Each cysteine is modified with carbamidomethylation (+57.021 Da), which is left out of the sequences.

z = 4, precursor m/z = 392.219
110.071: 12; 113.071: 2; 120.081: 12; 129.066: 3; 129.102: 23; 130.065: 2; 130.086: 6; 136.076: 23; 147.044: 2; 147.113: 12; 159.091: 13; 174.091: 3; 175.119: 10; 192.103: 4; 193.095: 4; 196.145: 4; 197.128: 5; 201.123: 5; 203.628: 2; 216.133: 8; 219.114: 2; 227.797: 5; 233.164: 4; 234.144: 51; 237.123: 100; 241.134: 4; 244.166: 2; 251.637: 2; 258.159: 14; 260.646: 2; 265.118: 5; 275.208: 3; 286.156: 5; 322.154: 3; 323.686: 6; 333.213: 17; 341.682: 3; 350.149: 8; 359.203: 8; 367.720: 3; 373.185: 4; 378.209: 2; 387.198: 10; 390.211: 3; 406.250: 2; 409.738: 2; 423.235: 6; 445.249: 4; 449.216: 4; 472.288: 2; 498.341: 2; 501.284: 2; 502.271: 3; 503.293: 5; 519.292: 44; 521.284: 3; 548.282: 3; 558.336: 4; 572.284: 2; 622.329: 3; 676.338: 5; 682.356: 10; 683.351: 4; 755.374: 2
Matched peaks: {"y1": 147.113, "y2": 275.208, "y3": 406.250, "y3 2+": 203.628, "y4": 521.284, "y5": 622.329, "y6 3+": 241.134, "b6 2+": 323.686, "b7 2+": 359.203, "b8 2+": 423.235, "y1-H2O": 129.102, "y1-NH3": 130.086, "b4-H2O": 378.209, "b11-NH3 2+": 572.284, "imm. H": 110.071}
Possible sequences:
* QIAT[Dehydrated]LHAQVTDMKK (long shot, 35%)
Precursor neutral mass: 1564.847 Da

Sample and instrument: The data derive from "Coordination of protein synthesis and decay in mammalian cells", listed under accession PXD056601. Organism of origin: Mus musculus. The sample was digested using trypsin. Mass spectrometer: Orbitrap Exploris 480. Fragmentation method: HCD.